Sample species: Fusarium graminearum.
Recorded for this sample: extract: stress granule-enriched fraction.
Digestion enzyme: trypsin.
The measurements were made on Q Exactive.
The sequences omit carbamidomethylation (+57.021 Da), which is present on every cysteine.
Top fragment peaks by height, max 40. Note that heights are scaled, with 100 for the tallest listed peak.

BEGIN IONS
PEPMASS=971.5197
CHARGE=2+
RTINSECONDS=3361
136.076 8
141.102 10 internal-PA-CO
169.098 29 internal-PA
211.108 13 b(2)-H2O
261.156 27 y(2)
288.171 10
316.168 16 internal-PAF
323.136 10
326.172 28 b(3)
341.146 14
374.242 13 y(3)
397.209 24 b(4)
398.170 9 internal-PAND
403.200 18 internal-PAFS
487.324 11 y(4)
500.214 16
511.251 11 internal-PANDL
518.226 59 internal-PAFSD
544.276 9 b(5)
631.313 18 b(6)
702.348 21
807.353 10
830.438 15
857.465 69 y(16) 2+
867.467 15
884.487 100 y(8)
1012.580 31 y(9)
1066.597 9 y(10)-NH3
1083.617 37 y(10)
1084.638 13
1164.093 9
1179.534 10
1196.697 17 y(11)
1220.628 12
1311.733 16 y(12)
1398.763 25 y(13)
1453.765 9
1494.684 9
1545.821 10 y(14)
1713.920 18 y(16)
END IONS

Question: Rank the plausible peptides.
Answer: [+42.0106]-SVPAFSDIAKPANDLLNK (99%)

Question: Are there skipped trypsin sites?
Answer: No site was missed.